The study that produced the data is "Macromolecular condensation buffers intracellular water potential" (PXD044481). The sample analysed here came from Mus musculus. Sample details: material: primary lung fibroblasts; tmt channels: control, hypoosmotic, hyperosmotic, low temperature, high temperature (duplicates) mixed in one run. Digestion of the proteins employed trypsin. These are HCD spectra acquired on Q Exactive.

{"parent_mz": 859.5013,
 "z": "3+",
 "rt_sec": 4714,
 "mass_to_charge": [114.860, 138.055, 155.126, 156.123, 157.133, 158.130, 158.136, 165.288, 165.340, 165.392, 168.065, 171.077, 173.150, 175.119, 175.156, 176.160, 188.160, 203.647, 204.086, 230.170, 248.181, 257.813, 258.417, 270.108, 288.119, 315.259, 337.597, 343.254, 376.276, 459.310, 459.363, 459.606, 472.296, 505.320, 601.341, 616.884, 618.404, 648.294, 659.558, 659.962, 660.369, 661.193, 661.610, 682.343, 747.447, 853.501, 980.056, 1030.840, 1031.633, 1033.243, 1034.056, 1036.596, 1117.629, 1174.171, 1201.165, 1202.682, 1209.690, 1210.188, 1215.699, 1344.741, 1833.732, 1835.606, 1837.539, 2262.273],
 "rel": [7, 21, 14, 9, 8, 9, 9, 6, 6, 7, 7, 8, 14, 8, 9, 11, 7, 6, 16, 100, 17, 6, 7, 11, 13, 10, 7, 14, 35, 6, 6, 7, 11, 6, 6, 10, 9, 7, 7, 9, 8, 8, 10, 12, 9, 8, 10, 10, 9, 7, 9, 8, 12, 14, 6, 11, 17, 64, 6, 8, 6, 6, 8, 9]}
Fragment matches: 376.276 y1 +K(tmt) | 505.320 y2 +E | 618.404 y3 +L | 747.447 y4 +E | 616.884 y6++ +QK(tmt) | 1117.629 y12++ | 343.254 b1 +(tmt)-I | 472.296 b2 +E | 601.341 b3 +E | 1215.699 b6 +QK(tmt)E | 1344.741 b7 +E | 980.056 b10++ +QK(tmt)E | 1036.596 b11++ +L | 315.259 a1 | 853.501 p-H2O+++ | 230.170 whole tag
Best candidate: (tmt)-IEEQK(tmt)EEQK(tmt)ELEK(tmt), probability 0.99
PTMs: a TMT 6/10/11-plex tag on the N-terminus, a TMT 6/10/11-plex tag on K5, a TMT 6/10/11-plex tag on K9 and a TMT 6/10/11-plex tag on K13 | Formula: C102[13C]16H198N22[15N]4O36 | Calculated monoisotopic mass: 2575.4880 Da | Precursor error: -2.3 ppm | Intensity explained: 35% | Bond coverage: 9 of 12 | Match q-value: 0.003 | Organism: Mus musculus | Order taken from the database: Q4-E6, Q8-K9